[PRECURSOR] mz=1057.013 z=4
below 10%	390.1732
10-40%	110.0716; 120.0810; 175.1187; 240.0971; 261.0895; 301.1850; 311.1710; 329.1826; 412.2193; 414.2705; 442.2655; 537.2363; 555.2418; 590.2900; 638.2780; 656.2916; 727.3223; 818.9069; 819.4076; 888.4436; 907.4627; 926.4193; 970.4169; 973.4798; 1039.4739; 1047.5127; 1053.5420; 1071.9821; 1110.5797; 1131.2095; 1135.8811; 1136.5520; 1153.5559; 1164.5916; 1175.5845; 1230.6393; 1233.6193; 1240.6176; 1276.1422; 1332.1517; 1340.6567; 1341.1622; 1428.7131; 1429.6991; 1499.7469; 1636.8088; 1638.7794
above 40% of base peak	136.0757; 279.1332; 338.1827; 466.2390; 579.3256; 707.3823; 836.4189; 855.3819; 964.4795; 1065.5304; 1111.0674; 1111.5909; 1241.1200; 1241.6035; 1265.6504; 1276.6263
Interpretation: GSLITC[+57.0215]ATPSGPTDTAQAM[+15.9949]ENGLVSLHAYTVTGAEQIQYR
Posterior probability: 0.90
Modifications: carbamidomethylation on C6 and oxidation on M19; Calculated monoisotopic mass: 4224.0103 Da; Explained intensity: 48%; Bond coverage: 16 of 39; Species: Homo sapiens; Stretches of unproven order: G1-E20, G22-L26
Fragment annotation: 110.0716: imm. H; 136.0757: imm. Y; 175.1187: y_1; 329.1826: int(VTGA); 338.1827: y_2; 466.2390: y_3; 555.2418: int(PSGPTD); 579.3256: y_4; 707.3823: y_5; 818.9069: y_14(2+); 819.4076: y_6-NH3; 836.4189: y_6; 907.4627: y_7; 964.4795: y_8; 1047.5127: y_9-H2O; 1053.5420: y_19(2+); 1065.5304: y_9; 1110.5797: y_20(2+); 1164.5916: y_10; 1265.6504: y_11; 1428.7131: y_12; 1499.7469: y_13; 1636.8088: y_14

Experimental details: In terms of species, the sample is from Homo sapiens. Method used for fragmentation: HCD.